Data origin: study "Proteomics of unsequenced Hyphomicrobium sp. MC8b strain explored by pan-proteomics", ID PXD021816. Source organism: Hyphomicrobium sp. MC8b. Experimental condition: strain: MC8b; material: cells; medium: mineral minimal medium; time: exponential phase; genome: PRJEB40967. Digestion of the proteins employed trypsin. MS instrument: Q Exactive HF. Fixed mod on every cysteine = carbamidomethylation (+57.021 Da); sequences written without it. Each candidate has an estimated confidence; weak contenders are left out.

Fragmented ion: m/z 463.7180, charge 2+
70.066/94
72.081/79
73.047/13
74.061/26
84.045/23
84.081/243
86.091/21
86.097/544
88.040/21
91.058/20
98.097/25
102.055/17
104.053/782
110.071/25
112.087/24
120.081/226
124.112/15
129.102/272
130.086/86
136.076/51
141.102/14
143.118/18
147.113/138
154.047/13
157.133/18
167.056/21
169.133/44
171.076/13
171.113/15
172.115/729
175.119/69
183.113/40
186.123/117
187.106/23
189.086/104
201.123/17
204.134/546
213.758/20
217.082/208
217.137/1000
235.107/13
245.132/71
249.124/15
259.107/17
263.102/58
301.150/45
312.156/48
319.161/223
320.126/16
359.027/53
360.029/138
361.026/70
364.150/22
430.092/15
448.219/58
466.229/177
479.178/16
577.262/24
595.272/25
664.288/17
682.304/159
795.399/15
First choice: MLSEFDGK [99%]
Chemical formula: C40H63N9O14S
Precursor error: -0.1 ppm
Matched intensity: 75%
Bond coverage: 6 of 7
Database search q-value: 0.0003
Protein: Acetyl-coenzyme A carboxylase carboxyl transferase subunit alpha (accA, A0A1I7NRY4)
Position in protein: 296-303
Stretches of unproven order: M1-L2
Ions assigned: 147.113 -> y(1); 204.134 -> y(2); 319.161 -> y(3); 466.229 -> y(4); 595.272 -> y(5); 682.304 -> y(6); 245.132 -> b(2); 129.102 -> y(1)-H2O; 130.086 -> y(1)-NH3; 186.123 -> y(2)-H2O; 187.106 -> y(2)-NH3; 301.150 -> y(3)-H2O; 448.219 -> y(4)-H2O; 577.262 -> y(5)-H2O; 664.288 -> y(6)-H2O; 217.137 -> a(2); 183.113 -> internal LS-H2O; 189.086 -> internal SE-CO; 201.123 -> internal LS; 217.082 -> internal SE; 235.107 -> internal FD-CO; 263.102 -> internal FD; 320.126 -> internal FDG; 364.150 -> internal SEF; 479.178 -> internal SEFD; 84.045 -> imm. E-H2O; 84.081 -> imm. K-NH3; 86.097 -> imm. L/I; 88.040 -> imm. D; 102.055 -> imm. E; 104.053 -> imm. M; 120.081 -> imm. F